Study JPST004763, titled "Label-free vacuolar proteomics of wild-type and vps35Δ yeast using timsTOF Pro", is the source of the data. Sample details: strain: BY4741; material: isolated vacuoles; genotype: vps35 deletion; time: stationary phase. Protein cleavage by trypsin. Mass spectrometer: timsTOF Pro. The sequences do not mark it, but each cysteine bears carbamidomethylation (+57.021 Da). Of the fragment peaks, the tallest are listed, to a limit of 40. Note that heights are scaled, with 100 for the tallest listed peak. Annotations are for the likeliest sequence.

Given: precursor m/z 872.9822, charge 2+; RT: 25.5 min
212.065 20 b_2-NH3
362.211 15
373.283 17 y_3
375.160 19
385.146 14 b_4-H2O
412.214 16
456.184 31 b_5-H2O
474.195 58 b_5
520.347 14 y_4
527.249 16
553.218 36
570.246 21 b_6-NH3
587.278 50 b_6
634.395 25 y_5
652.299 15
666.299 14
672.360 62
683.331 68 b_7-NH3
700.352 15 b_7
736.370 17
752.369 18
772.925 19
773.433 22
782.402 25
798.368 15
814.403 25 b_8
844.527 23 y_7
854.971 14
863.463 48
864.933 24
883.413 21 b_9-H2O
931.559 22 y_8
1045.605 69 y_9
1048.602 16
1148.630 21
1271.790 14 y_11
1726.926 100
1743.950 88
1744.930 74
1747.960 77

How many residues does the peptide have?
A total of 16 residues.

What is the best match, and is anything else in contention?
1. NNSSALINSPLNFLIK | secure

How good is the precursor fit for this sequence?
The calculated m/z comes out at 872.9832, for an error of -1.2 ppm.

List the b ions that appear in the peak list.
b5, b6, b7 and b8.

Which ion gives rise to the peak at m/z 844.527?
The m/z 844.527 peak is y_7, meaning the last 7 residues (PLNFLIK), charge 1+.